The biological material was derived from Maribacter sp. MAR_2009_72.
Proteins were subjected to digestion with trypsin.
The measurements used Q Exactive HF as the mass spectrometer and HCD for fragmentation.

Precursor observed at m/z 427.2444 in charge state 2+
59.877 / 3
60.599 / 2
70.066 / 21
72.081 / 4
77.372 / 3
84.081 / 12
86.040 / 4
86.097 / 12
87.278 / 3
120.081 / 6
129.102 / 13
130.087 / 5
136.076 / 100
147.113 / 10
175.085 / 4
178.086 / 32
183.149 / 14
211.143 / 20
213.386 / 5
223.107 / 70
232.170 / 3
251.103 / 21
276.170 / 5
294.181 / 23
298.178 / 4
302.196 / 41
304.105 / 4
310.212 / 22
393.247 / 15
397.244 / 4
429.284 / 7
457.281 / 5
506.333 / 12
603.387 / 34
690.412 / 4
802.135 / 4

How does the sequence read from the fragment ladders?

The precursor ion (m/z 427.2444, charge 2+) has a neutral mass of 852.474 Da.

y ions in order from the C-terminus, measured from water plus a proton (19.018):
y1 147.113: +128.095 = K
y2 294.181: +147.068 = F
y3 393.247: +99.066 = V
y4 506.333: +113.086 = L/I
y5 603.387: +97.054 = P
y6 690.412: +87.025 = S
Going from the last y ion to the whole peptide (MH+): 163.07 = Y

Spectrum assigned to YSPLVFK (calc. 852.475 Da). The mass differences alone cannot distinguish L from I.

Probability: 0.99
Annotated peaks: 70.066 imm. P, 72.081 imm. V, 84.081 imm. K-NH3, 86.097 imm. L/I, 120.081 imm. F, 129.102 y1-H2O, 130.087 y1-NH3, 136.076 imm. Y, 147.113 y1, 183.149 internal-PL-CO, 211.143 internal-PL, 223.107 a2, 251.103 b2, 276.170 y2-H2O, 294.181 y2, 298.178 internal-SPL, 302.196 y5++, 310.212 internal-PLV, 393.247 y3, 397.244 internal-SPLV, 457.281 internal-PLVF, 506.333 y4, 603.387 y5, 690.412 y6